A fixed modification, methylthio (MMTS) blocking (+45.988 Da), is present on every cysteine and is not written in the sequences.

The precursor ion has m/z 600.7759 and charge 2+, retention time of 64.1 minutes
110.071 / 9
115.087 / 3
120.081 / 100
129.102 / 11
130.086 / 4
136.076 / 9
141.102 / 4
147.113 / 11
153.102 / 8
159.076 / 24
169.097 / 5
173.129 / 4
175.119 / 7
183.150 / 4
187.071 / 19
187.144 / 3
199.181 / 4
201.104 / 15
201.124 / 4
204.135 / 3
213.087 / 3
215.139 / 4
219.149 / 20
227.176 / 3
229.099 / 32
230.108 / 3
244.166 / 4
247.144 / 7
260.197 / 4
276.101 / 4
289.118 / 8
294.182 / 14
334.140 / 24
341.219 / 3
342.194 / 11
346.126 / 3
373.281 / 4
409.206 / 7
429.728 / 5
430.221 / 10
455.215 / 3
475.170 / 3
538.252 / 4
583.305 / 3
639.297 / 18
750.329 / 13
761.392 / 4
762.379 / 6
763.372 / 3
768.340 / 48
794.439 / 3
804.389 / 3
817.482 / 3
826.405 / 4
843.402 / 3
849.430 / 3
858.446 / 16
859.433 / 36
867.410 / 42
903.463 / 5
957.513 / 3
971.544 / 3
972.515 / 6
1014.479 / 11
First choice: DAFVETEDFK (99%)
PTMs: none
Calculated monoisotopic mass: 1199.5346 Da
Mass error: +2.2 ppm
Cleavages seen: 8 of 9
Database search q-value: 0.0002
Taxon: Rattus norvegicus
Neutral mass: 1199.537 Da
Order taken from the database: D1-A2
What each peak is:
  120.081 imm. F
  129.102 y1-H2O
  130.086 y1-NH3
  147.113 y1
  159.076 a2
  187.071 b2
  219.149 int. FV-CO
  247.144 int. FV
  294.182 y2
  334.140 b3
  346.126 int. TED
  409.206 y3
  475.170 int. ETED
  538.252 y4
  639.297 y5
  750.329 y6-H2O
  768.340 y6
  867.410 y7
  1014.479 y8

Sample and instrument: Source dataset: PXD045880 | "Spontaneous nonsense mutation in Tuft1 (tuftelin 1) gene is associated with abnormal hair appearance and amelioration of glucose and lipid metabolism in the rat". Sample organism: Rattus norvegicus. Experimental condition: strain: BXH6 recombinant inbred; material: liver; genotype: wild type. For digestion, trypsin was used. Mass spectrometer: Orbitrap Exploris 480. Fragmentation method: HCD.